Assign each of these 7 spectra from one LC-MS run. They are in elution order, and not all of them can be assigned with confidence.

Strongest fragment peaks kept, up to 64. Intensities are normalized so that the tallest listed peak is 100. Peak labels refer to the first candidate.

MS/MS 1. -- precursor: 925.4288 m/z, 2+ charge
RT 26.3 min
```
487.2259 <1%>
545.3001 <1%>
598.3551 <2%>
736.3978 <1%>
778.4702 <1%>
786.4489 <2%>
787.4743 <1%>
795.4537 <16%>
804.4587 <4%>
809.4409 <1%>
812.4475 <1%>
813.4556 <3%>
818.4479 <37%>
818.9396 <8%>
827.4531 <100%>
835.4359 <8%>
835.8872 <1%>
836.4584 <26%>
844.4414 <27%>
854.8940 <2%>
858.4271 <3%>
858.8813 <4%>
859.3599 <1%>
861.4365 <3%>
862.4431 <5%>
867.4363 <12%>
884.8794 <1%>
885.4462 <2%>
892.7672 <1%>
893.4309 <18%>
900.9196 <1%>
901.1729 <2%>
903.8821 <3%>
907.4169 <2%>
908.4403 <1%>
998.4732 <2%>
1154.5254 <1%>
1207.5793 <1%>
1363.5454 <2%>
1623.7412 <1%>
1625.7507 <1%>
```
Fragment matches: 598.3551 -> y(2); 1207.5793 -> y(8); 998.4732 -> b(7); 545.3001 -> b(3)-H3PO4; 1154.5254 -> b(9)-H3PO4; 893.4309 -> p-CH4SO++
Best candidate: [+304.2071]-GNS[+79.9663]RAGASS[+79.9663]M[+15.9949]K[+304.2071]
Certainty: 0.50
Alternative assignments: [+304.2071]-GNS[+79.9663]RAGAS[+79.9663]SM[+15.9949]K[+304.2071] (confidence 0.35)
Too few site-determining ions to place the modification firmly.
From protein: Sorting nexin-9 (Snx9, Q91VH2) | Location: 192-202

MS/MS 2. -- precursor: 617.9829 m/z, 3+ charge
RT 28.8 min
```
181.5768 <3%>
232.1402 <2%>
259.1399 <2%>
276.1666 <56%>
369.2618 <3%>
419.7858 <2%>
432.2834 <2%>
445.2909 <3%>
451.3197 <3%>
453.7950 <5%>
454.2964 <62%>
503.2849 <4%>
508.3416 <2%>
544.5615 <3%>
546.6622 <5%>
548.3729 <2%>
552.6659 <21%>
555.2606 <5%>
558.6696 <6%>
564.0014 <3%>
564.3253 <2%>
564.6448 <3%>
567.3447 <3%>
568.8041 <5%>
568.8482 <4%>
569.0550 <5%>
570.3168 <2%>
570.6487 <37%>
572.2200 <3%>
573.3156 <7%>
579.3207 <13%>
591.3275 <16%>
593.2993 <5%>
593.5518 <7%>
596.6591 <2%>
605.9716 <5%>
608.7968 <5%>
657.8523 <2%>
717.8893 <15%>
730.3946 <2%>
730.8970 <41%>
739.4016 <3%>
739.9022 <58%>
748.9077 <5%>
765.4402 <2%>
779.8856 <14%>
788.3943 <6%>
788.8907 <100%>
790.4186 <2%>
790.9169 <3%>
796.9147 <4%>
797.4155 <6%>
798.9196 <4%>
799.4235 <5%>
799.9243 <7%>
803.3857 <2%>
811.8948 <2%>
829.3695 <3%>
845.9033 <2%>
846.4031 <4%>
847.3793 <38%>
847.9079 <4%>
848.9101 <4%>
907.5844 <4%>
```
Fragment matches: 276.1666 -> y(2); 847.3793 -> y(7); 369.2618 -> b(1)++; 419.7858 -> b(2)++; 503.2849 -> b(3)++; 788.8907 -> b(8)++; 259.1399 -> y(2)-NH3; 829.3695 -> y(7)-H2O; 907.5844 -> b(3)-H3PO4; 454.2964 -> b(3)-H3PO4++; 567.3447 -> b(5)-H3PO4++; 657.8523 -> b(6)-H2O++; 739.9022 -> b(8)-H3PO4++; 779.8856 -> b(8)-H2O++; 572.2200 -> PETED internal
Best candidate: [+304.2071]-K[+304.2071]TS[+79.9663]PETEDTR
Certainty: 0.99
Chemical formula: C62[13C]14H129N16[15N]4O30P | Precursor mass error: -0.2 ppm | From protein: Msx2-interacting protein (Spen, Q62504) | Location: 1020-1029

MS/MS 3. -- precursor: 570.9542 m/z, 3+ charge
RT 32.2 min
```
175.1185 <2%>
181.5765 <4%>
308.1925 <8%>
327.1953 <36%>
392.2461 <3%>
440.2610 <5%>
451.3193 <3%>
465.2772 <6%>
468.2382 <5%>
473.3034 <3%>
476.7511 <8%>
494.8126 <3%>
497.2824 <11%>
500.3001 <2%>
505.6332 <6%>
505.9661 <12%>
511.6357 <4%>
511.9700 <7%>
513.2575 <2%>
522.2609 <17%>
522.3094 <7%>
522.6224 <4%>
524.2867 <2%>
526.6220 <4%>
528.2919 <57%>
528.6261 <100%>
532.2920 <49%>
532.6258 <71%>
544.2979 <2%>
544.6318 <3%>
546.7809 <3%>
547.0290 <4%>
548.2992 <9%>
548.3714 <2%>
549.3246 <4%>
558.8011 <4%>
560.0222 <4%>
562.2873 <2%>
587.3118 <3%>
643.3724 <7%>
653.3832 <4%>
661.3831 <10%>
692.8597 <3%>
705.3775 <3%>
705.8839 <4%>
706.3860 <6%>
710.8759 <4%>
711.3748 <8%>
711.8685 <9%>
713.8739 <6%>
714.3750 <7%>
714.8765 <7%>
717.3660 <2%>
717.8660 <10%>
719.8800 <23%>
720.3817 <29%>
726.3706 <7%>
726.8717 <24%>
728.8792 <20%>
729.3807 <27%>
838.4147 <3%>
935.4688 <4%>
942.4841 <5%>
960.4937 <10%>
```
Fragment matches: 175.1185 -> y(1); 440.2610 -> y(4); 497.2824 -> y(5); 653.3832 -> y(6); 327.1953 -> y(6)++; 476.7511 -> y(9)++; 392.2461 -> b(1); 935.4688 -> y(9)-NH3; 468.2382 -> y(9)-NH3++; 524.2867 -> y(10)-H2O++; 548.2992 -> b(3)-H3PO4; 661.3831 -> b(4)-H3PO4; 960.4937 -> b(7)-H3PO4; 558.8011 -> b(8)-H3PO4++; 587.3118 -> b(9)-H3PO4++; 719.8800 -> b(12)-H3PO4++; 720.3817 -> b(12)-H3PO4++ M+1
Best candidate: [+304.2071]-SS[+79.9663]SLPSDRGPPAR
Certainty: 0.55
Alternative assignments: [+304.2071]-SSS[+79.9663]LPSDRGPPAR (confidence 0.35)
Too few site-determining ions to place the modification firmly.
From protein: DENN domain-containing protein 4C (Dennd4c, A6H8H2) | Location: 1272-1284

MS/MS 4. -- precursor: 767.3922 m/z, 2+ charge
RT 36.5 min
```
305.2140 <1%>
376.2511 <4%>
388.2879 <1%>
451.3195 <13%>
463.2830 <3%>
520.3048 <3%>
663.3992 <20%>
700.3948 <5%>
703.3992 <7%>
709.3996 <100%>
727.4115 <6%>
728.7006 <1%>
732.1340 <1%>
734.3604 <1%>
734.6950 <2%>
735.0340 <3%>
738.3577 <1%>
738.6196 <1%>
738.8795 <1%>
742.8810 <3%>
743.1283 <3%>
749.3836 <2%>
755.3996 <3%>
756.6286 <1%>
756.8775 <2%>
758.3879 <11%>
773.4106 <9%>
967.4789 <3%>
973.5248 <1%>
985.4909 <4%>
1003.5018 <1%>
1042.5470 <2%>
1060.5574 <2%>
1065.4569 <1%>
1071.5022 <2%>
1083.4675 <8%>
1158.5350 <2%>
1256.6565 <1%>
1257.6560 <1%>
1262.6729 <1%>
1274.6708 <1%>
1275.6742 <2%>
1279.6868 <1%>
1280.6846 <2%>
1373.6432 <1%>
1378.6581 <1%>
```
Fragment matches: 451.3195 -> y(1); 663.3992 -> y(3); 1071.5022 -> y(7); 1158.5350 -> y(8); 376.2511 -> b(1); 463.2830 -> b(2); 520.3048 -> b(3); 1083.4675 -> b(8); 973.5248 -> y(7)-H3PO4; 1060.5574 -> y(8)-H3PO4; 773.4106 -> b(6)-H3PO4; 985.4909 -> b(8)-H3PO4; 1065.4569 -> b(8)-H2O; 758.3879 -> p-H2O++; 305.2140 -> intact tag
Best candidate: [+304.2071]-ASGPSS[+79.9663]PDK[+304.2071]
Certainty: 0.85
Alternative assignments: [+304.2071]-ASGPS[+79.9663]SPDK[+304.2071] (confidence 0.15)
Too few site-determining ions to place the modification firmly.
Chemical formula: C50[13C]14H107N12[15N]4O24P | Precursor mass error: -2.2 ppm | From protein: Trinucleotide repeat-containing gene 18 protein (Tnrc18, Q80WC3) | Location: 1884-1892

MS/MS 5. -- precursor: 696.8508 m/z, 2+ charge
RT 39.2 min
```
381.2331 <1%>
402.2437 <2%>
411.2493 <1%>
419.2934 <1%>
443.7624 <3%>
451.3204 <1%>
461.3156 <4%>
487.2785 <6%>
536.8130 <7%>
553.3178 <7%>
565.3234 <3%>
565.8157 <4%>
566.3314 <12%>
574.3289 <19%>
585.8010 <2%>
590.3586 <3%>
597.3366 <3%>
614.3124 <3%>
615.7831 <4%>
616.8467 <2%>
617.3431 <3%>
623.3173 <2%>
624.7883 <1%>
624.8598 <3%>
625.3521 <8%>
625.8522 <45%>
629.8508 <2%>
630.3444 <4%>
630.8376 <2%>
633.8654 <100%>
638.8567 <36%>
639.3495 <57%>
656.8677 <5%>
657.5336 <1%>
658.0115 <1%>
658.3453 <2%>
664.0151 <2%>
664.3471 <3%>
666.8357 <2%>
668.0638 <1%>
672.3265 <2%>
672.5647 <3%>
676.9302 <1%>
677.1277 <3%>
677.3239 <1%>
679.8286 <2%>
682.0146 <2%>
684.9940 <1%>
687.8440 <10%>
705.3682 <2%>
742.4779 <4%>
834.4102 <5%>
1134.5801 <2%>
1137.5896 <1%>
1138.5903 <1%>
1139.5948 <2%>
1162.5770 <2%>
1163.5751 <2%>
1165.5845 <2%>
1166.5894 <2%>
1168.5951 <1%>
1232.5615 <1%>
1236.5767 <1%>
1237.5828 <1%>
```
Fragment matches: 461.3156 -> b(1); 590.3586 -> b(2); 402.2437 -> b(4)++; 585.8010 -> b(7)++; 614.3124 -> b(8)++; 705.3682 -> y(7)-H3PO4; 834.4102 -> y(8)-H3PO4; 443.7624 -> b(5)-H3PO4++; 487.2785 -> b(6)-H3PO4++; 536.8130 -> b(7)-H3PO4++; 565.3234 -> b(8)-H3PO4++; 687.8440 -> p-H2O++
Best candidate: [+304.2071]-REGRT[+79.9663]SVGF
Certainty: 0.70
Alternative assignments: [+304.2071]-REGRTS[+79.9663]VGF (confidence 0.20)
Too few site-determining ions to place the modification firmly.
From protein: Transmembrane protein C16orf54 homolog (Q8C708) | Location: 217-225

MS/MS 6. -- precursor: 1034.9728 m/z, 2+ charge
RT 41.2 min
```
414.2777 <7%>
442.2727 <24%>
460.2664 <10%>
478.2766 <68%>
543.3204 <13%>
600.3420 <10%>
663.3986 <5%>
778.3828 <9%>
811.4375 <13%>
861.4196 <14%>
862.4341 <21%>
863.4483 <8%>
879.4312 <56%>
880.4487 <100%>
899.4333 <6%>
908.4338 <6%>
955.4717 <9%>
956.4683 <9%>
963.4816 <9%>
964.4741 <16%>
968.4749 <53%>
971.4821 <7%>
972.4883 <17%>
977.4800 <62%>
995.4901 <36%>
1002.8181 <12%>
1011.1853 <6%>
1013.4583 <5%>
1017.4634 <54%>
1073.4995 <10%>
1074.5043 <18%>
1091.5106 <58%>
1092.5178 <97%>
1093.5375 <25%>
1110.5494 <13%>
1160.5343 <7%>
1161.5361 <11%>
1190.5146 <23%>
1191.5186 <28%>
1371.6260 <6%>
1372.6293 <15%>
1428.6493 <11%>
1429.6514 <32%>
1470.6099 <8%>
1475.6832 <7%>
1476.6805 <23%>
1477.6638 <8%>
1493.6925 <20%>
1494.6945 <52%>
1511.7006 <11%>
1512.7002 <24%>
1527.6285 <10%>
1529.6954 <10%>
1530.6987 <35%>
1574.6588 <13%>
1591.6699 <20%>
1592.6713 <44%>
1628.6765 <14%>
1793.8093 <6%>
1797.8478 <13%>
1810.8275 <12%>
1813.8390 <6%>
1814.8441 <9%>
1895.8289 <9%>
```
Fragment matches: 478.2766 -> y(4); 778.3828 -> y(7); 879.4312 -> y(8); 1091.5106 -> y(10); 442.2727 -> b(1); 543.3204 -> b(2); 600.3420 -> b(3); 811.4375 -> b(5); 1190.5146 -> b(8); 1591.6699 -> b(12); 460.2664 -> y(4)-H2O; 861.4196 -> y(8)-H2O; 1073.4995 -> y(10)-H2O; 1160.5343 -> y(11)-H3PO4; 1371.6260 -> y(13)-H3PO4; 1428.6493 -> y(14)-H3PO4; 1529.6954 -> y(15)-H3PO4; 1493.6925 -> b(12)-H3PO4; 414.2777 -> a(1); 1191.5186 -> b(8) M+1
Best candidate: [+304.2071]-HTGPNS[+79.9663]PDTANDGFVR
Certainty: 0.99
Chemical formula: C78[13C]7H131N24[15N]2O32P | Precursor mass error: -1.2 ppm

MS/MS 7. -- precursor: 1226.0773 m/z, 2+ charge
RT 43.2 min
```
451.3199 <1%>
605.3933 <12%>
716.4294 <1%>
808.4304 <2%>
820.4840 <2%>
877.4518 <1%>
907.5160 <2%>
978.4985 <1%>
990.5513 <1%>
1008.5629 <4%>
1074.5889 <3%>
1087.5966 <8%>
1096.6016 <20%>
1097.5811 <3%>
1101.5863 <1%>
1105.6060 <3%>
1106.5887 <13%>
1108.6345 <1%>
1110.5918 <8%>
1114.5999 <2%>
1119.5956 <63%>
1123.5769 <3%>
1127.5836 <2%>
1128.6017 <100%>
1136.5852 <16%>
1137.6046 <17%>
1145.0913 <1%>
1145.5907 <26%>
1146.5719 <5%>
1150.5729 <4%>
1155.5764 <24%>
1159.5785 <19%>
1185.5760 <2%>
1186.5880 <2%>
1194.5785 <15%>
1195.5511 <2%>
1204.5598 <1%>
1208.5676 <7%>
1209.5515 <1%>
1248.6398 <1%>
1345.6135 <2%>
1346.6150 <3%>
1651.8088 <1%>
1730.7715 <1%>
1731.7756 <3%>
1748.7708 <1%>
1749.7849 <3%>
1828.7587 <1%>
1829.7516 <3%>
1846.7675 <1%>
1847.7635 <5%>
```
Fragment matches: 451.3199 -> y(1); 605.3933 -> y(3); 820.4840 -> y(5); 907.5160 -> y(6); 1008.5629 -> y(7); 808.4304 -> b(4); 1846.7675 -> b(13); 716.4294 -> y(4)-NH3; 990.5513 -> y(7)-H2O; 877.4518 -> b(5)-H3PO4; 978.4985 -> b(6)-H3PO4; 1345.6135 -> b(9)-H3PO4; 1748.7708 -> b(13)-H3PO4; 1828.7587 -> b(13)-H2O; 1346.6150 -> b(9)-H3PO4 M+1
Best candidate: [+304.2071]-ERAM[+15.9949]S[+79.9663]TTS[+79.9663]VTSSQPGK[+304.2071]
Certainty: 0.40
Alternative assignments: [+304.2071]-ERAM[+15.9949]S[+79.9663]TT[+79.9663]SVTSSQPGK[+304.2071] (confidence 0.20); [+304.2071]-ERAM[+15.9949]ST[+79.9663]TS[+79.9663]VTSSQPGK[+304.2071] (confidence 0.10); [+304.2071]-ERAM[+15.9949]STT[+79.9663]S[+79.9663]VTSSQPGK[+304.2071] (confidence 0.10); something else (confidence 0.20)
Too few site-determining ions to place the modification firmly.

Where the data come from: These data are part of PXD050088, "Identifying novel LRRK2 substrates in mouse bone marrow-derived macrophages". The biological material was derived from Mus musculus. The study asks how the Parkinson's disease-linked LRRK2 G2019S variant, and a kinase-dead D1994A mutant, change LRRK2 substrate phosphorylation in mouse bone marrow-derived macrophages after lysosomal damage. Wild-type and mutant macrophages, untreated or treated with LLOMe, were compared by TMTpro 16-plex proteomics and phosphoproteomics with four replicates per condition. Sample conditions: material: bone marrow-derived macrophages. Protease for the digest: trypsin. Fragmentation by CID; spectra measured on Orbitrap Eclipse.